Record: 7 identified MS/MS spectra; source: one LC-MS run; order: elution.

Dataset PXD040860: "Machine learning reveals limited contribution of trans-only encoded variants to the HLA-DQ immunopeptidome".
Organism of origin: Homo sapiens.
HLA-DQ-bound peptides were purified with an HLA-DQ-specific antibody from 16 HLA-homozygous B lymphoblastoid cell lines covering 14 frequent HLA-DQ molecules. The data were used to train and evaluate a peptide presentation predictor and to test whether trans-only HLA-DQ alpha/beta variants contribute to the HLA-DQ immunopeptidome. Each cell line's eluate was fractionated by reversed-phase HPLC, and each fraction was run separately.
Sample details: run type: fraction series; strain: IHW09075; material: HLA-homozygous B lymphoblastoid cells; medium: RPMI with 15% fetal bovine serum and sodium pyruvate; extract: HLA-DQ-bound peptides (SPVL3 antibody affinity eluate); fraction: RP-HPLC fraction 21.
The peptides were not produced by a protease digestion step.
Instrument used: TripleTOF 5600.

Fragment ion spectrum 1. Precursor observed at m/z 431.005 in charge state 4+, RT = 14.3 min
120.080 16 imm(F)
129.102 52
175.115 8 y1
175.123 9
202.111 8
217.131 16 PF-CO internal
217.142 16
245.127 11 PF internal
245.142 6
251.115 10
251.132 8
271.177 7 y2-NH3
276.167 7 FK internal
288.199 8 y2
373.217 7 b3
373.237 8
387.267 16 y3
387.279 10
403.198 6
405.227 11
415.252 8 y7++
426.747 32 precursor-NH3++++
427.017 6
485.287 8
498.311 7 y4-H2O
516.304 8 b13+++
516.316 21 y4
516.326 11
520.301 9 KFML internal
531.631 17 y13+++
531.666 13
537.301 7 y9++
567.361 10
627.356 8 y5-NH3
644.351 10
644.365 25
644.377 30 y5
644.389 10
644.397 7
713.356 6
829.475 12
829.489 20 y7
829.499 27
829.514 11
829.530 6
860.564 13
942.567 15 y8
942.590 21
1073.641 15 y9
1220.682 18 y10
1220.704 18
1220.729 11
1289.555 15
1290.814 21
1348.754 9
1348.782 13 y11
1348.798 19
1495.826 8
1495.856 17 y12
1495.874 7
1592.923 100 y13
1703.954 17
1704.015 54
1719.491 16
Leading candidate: KPFKFMLGKQEVIR 0.99
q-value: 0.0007
Neutral mass: 1719.991 Da
Order not fixed by the main ion series: G8-K9

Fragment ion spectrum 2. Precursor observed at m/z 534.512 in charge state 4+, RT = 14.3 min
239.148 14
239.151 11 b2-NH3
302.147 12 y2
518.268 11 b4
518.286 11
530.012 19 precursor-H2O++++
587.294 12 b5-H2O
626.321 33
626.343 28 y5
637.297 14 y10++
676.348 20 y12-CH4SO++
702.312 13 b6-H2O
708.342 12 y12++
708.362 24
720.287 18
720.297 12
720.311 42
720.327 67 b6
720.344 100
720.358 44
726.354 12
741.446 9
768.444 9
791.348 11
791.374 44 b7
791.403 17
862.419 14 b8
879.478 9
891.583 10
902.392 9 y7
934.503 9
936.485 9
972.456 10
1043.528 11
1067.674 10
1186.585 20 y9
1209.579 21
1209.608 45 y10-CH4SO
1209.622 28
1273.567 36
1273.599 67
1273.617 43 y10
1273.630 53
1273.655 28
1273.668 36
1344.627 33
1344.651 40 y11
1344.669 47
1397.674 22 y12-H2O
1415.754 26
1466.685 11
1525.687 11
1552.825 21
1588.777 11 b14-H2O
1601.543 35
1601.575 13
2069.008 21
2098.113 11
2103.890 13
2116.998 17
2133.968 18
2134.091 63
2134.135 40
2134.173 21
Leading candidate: VRFDSDAASQRM(ox)EPRAPW 0.90
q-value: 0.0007
Taxon: Homo sapiens
Neutral mass: 2134.019 Da
Order not fixed by the main ion series: V1-D4, S5-D6, Q10-R11, M12-E13, P14-A16, P17-W18

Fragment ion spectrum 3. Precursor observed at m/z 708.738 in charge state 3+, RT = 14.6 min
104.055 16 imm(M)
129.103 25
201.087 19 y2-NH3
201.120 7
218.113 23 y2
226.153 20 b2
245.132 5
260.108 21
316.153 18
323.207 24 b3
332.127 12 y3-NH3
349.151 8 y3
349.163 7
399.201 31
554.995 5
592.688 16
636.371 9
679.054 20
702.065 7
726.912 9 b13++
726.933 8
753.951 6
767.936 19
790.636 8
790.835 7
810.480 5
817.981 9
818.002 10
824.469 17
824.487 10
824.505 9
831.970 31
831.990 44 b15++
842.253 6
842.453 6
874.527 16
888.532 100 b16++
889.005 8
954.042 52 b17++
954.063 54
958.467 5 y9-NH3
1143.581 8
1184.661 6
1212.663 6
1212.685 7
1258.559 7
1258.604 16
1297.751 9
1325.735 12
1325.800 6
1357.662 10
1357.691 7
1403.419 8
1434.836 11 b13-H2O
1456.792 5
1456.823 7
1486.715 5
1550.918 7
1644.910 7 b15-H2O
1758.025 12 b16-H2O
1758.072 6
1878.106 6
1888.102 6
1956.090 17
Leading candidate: KPPKPVSKMRMATPLLMQA 0.90
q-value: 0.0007
Taxon: Homo sapiens
Neutral mass: 2123.192 Da
Order not fixed by the main ion series: K1-P2, K4-T13, P14-L15, Q18-A19

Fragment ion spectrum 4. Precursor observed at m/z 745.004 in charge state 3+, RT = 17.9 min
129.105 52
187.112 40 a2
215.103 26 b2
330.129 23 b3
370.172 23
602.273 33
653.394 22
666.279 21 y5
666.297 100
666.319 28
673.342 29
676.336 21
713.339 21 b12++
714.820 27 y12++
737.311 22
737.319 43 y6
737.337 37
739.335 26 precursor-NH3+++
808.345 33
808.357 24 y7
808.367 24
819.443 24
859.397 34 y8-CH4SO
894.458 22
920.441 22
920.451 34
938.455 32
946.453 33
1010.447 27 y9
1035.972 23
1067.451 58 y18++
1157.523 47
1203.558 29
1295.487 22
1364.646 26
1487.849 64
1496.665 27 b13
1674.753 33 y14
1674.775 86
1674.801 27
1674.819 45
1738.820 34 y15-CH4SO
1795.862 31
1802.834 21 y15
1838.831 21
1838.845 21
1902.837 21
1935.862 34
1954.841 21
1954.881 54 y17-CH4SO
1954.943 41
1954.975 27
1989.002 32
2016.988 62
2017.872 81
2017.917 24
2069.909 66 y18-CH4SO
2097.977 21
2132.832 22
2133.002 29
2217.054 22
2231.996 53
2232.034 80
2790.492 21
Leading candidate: VDDTQFVRFDSDAASQRM(ox)E 0.99
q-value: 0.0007
Taxon: Homo sapiens
Neutral mass: 2231.990 Da
Order not fixed by the main ion series: F6-V7, R8-D10, S11-D12, S15-E19

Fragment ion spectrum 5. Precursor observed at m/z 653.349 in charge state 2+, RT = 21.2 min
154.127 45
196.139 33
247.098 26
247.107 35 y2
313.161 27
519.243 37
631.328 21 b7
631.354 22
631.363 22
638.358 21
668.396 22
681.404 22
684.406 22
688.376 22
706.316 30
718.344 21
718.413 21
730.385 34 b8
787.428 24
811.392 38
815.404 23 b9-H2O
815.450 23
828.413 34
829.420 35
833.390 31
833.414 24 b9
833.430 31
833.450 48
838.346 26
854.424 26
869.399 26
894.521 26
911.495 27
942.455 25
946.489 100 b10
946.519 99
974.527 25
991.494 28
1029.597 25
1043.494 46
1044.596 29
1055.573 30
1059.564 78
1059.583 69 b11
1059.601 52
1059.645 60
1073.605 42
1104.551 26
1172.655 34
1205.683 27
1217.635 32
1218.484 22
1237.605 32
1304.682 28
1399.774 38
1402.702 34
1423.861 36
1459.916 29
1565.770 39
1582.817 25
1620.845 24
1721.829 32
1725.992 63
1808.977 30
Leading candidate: KSGTASVVCLLNN 0.90
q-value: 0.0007
Neutral mass: 1304.683 Da
Order not fixed by the main ion series: K1-V7

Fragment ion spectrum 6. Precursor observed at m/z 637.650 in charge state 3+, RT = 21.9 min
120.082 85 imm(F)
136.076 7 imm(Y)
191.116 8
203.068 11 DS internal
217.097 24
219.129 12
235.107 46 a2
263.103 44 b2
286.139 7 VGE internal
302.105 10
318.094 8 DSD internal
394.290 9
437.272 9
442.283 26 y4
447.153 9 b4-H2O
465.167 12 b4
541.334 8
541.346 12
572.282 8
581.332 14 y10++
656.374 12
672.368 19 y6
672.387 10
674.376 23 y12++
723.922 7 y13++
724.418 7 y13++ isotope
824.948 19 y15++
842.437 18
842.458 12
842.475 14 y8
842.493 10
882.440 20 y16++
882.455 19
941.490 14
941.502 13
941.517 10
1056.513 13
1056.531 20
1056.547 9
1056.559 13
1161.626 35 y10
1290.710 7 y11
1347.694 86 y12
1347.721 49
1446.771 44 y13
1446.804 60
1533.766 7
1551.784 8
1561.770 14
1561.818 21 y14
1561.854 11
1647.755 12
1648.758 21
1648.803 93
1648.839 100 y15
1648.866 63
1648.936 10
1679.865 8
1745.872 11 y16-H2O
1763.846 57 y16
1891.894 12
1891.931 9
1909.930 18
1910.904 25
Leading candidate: FDSDVGEYRAVTELGRP 0.99
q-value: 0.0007
Neutral mass: 1909.928 Da
Order not fixed by the main ion series: Y8-R9, A10-V11, T12-E13, L14-P17
Likely co-fragmented peptide: KELGLDEGVDSL [z=2] - b5 541.334, b6 656.374, b8 842.437, b9 941.502, b10 1056.531

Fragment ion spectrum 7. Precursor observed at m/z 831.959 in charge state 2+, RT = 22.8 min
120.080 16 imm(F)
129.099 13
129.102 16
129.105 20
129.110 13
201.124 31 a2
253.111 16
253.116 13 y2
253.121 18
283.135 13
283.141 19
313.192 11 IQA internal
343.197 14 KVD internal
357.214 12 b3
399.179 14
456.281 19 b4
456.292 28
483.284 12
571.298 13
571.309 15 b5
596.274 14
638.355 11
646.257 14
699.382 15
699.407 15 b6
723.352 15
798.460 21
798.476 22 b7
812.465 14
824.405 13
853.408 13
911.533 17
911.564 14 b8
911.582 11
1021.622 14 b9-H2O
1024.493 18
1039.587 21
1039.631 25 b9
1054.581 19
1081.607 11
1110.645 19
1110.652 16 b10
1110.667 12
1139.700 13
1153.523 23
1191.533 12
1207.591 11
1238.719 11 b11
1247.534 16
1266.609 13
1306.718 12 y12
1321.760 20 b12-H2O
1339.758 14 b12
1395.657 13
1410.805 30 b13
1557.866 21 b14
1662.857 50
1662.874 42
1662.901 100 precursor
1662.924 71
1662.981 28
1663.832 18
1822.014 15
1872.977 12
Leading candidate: DLKVDKVIQAQTAFS 0.99
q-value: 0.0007
Taxon: Homo sapiens
Neutral mass: 1661.903 Da
Order not fixed by the main ion series: D1-K3
Likely co-fragmented peptide: SNHDGIVTAEELESY [z=2] - b7 723.352, b11 1153.523, b12 1266.609, b13 1395.657